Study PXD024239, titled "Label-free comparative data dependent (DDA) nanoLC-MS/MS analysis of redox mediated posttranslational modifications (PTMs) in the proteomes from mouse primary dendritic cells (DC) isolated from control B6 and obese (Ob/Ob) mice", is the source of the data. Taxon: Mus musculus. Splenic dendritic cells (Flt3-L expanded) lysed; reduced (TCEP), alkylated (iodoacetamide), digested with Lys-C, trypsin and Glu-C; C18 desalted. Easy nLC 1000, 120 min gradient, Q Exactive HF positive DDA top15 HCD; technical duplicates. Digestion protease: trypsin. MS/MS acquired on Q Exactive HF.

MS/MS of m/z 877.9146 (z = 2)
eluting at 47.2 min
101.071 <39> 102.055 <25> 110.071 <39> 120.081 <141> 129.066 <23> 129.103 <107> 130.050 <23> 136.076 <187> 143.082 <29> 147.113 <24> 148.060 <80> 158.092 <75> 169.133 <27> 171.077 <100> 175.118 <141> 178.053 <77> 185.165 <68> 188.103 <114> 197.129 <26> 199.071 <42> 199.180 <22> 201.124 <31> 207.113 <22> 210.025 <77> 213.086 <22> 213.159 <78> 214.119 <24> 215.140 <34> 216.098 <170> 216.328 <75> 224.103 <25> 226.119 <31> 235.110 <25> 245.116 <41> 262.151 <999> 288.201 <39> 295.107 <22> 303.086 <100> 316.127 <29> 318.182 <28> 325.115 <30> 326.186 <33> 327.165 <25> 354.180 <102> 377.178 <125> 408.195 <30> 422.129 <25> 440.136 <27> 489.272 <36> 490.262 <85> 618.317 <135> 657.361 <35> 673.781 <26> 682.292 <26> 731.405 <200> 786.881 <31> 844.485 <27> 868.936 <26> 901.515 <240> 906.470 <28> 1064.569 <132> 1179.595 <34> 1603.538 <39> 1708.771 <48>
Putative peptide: no peptide assigned